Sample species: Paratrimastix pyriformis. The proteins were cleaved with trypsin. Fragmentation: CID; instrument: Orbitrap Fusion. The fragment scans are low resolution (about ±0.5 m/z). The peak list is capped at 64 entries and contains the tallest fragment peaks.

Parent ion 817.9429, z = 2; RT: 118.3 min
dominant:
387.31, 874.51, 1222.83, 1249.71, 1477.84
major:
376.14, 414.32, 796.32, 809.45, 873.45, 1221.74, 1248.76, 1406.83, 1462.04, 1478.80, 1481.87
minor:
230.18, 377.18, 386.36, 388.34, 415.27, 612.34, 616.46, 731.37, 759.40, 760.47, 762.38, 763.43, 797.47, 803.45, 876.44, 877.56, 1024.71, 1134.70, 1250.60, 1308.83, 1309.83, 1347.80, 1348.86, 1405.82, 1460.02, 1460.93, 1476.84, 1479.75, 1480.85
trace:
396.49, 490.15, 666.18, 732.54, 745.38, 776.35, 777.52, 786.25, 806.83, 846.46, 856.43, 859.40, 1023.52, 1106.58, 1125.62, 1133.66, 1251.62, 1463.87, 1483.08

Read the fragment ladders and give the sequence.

The uncharged mass of the precursor at m/z 817.9429 (2+) is 1633.871 Da.

From the C-terminus, the y series, with water plus one proton (19.018) as its origin:
y ion 387.31: +368.29 = an unread stretch
y ion 762.38: +375.07 = an unread stretch
y ion 876.44: +114.06 = N
y ion 1023.52: +147.08 = F
y ion 1221.74: +198.22 = a gap that may be P + T, or V + V (this step gives no order)
y ion 1308.83: +87.09 = S
MH+ minus the last y ion: 326.05 = P with the terminal +229.16

b series, N-terminal end first, starting from the mass of a proton (1.007):
b2 414.32: +413.31 = a gap that may be A + L/I, or P + S, after taking off the terminal +229.16 (this step gives no order)
b4 612.34: +198.02 = a gap that may be P + T, or V + V (this step gives no order)
b5 759.40: +147.06 = F
b6 873.45: +114.05 = N
b8 1133.66: +260.21 = a gap that may be E + M, or F + L/I, or L/I + M(+15.99), or P + Y (this step gives no order)
b9 1248.76: +115.10 = D
b10 1347.80: +99.04 = V
b11 1460.93: +113.13 = L/I
Gap between the last b ion and the whole peptide (MH+, less water): 155.94 = R

Result: [TMT6plex]-PS<198.02>FN<260.21>DVLR, incomplete where a mass is shown. Any L could be I.

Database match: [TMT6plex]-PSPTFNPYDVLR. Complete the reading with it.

PT weighs 198.100, for the gap of 198.02.
PY weighs 260.116, for the gap of 260.21.
The whole peptide comes to 1633.867 Da, against 1633.871 measured.

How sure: very high, 99%
Matched peaks: a2 = 386.36; y3 = 387.31; y3 iso1 = 388.34; b2 = 414.32; b2 iso1 = 415.27; b4 = 612.34; a5 = 731.37; y6-NH3 = 745.38; b5 = 759.40; y6 = 762.38; b6-NH3 = 856.43; y7-NH3 = 859.40; b6 = 873.45; y7 = 876.44; y8 = 1023.52; y9-H2O = 1106.58; b8 = 1133.66; y10 = 1221.74; b9 = 1248.76; y11 = 1308.83; b10 = 1347.80; b11 = 1460.93